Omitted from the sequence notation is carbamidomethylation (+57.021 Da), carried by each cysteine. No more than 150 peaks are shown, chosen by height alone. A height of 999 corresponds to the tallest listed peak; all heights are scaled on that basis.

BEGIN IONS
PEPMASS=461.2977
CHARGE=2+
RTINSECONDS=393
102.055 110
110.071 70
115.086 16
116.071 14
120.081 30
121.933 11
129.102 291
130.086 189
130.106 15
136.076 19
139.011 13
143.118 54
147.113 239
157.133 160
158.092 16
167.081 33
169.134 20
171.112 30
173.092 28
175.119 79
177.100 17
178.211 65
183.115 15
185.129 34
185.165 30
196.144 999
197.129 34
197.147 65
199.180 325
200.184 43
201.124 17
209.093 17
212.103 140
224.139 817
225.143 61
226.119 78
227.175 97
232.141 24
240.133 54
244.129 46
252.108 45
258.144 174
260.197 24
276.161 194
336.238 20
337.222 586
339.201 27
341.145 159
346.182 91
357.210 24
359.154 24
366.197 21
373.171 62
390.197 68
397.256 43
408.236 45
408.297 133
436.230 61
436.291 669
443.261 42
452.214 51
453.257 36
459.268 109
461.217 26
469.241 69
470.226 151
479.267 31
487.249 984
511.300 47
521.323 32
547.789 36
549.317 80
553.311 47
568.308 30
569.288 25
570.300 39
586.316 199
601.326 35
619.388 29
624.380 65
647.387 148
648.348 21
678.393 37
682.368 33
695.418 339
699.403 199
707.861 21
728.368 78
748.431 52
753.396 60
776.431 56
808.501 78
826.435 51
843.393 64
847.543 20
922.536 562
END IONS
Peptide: LLAINHLK (strong)
PTMs: none
Chemical formula: C43H76N12O10
Calculated mass: 920.5807 Da
Bonds covered: 7 of 7
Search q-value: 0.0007
Measured neutral mass: 920.581 Da
Residues the ladder does not order: none
Fragment annotation:
110.071 → immonium H
129.102 → y1-H2O+
130.086 → y1-NH3+
130.106 → y1-H2O+ M+1
147.113 → y1+
199.180 → a2+
200.184 → a2+ M+1
227.175 → b2+
260.197 → y2+
397.256 → y3+
511.300 → y4+
624.380 → y5+
678.393 → y6-NH3+
695.418 → y6+
808.501 → y7+

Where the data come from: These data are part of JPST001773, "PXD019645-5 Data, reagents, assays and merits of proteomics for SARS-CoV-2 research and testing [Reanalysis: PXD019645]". Protease used: trypsin. The instrument used was Orbitrap Fusion Lumos.